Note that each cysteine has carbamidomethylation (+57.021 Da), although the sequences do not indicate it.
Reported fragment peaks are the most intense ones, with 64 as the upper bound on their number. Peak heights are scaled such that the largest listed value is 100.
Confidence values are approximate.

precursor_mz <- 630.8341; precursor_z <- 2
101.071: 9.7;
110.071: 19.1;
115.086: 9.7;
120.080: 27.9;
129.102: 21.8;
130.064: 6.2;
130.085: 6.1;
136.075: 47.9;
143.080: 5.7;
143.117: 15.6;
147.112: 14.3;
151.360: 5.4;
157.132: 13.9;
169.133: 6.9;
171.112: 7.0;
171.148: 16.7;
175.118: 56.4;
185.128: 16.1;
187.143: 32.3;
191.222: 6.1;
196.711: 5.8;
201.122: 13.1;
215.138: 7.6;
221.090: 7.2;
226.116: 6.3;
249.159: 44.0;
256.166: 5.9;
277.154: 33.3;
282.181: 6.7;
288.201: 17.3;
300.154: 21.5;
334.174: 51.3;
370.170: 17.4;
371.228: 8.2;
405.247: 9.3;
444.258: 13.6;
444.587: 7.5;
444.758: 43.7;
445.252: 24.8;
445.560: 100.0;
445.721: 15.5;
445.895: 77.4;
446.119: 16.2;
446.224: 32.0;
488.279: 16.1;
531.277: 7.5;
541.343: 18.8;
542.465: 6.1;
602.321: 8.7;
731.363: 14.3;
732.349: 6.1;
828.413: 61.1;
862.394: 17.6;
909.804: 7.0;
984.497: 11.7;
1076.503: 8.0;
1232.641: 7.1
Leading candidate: IYGVPQDAEIR, near certain
Modifications: none
Elemental formula: C56H89N15O18
Theoretical neutral mass: 1259.6510 Da
Precursor error: +2.1 ppm
Matched intensity: 32%
Cleavages seen: 7 of 10
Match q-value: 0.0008
Measured neutral mass: 1259.654 Da
Identified fragments:
m/z 175.118: y1
m/z 288.201: y2
m/z 488.279: y4
m/z 731.363: y6
m/z 828.413: y7
m/z 984.497: y9
m/z 277.154: b2
m/z 334.174: b3
m/z 249.159: a2
m/z 101.071: Q immonium
m/z 136.075: Y immonium

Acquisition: Enzyme used for proteolysis: trypsin. The fragmentation method was HCD, and the measurements were made on Q Exactive.